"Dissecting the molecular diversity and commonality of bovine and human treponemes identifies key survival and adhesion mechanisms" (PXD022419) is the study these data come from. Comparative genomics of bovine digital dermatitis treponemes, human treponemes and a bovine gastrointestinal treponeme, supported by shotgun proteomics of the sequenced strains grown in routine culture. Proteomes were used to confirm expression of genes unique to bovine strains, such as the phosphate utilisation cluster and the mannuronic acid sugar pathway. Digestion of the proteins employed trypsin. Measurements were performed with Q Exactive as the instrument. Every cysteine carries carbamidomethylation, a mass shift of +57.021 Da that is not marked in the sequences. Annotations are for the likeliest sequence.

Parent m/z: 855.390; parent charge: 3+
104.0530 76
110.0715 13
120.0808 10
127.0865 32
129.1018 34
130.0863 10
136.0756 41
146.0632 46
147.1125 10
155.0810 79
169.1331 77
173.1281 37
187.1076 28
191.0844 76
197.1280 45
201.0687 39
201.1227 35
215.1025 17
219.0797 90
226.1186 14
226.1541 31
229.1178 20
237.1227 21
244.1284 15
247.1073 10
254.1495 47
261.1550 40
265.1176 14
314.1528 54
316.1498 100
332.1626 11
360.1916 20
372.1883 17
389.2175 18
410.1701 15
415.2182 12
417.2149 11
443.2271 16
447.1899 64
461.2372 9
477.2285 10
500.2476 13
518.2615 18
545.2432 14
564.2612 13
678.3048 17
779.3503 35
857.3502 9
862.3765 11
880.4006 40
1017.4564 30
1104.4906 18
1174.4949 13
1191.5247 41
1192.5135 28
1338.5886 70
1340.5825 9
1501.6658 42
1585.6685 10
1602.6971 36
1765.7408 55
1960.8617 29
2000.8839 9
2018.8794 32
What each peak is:
mz,ion
316.1498,int SLD
219.0797,b2
155.0810,int GP
169.1331,int PV-CO
104.0530,imm. M
191.0844,a2
1338.5886,y12
447.1899,b4
314.1528,b3-H2O
254.1495,int VGP
197.1280,int PV
1191.5247,y11
136.0756,imm. Y
880.4006,y8
261.1550,y2
201.0687,b2-H2O
173.1281,int SL-CO
1602.6971,y14
201.1227,int SL
779.3503,y7
129.1018,y1-H2O
127.0865,int GP-CO
1017.4564,y9
187.1076,int DV-CO
237.1227,int YT-CO
360.1916,int PVY
229.1178,int LD
1104.4906,y10
372.1883,y3-H2O
215.1025,int DV
678.3048,y6
244.1284,y2-NH3
265.1176,int YT
1174.4949,y11-NH3
110.0715,imm. H
564.2612,y5
415.2182,int SLDV
417.2149,int GPVY
332.1626,b3
247.1073,int YT-H2O
120.0808,imm. F
147.1125,y1
1585.6685,y14-NH3
130.0863,y1-NH3
477.2285,y4
2000.8839,b18
461.2372,int PVYT
Sequence: MSLDVGPVYTYFSSHTTNSSENK
Conf.: firm, 99%
PTMs: none; Molecular formula: C111H166N28O40S; Theoretical neutral mass: 2563.1537 Da; Backbone bonds with an ion: 15 of 22; Protein: Outer membrane protein beta-barrel domain-containing protein (HMPREF9195_01351, A0AA87NQJ1); Observed mass: 2563.148 Da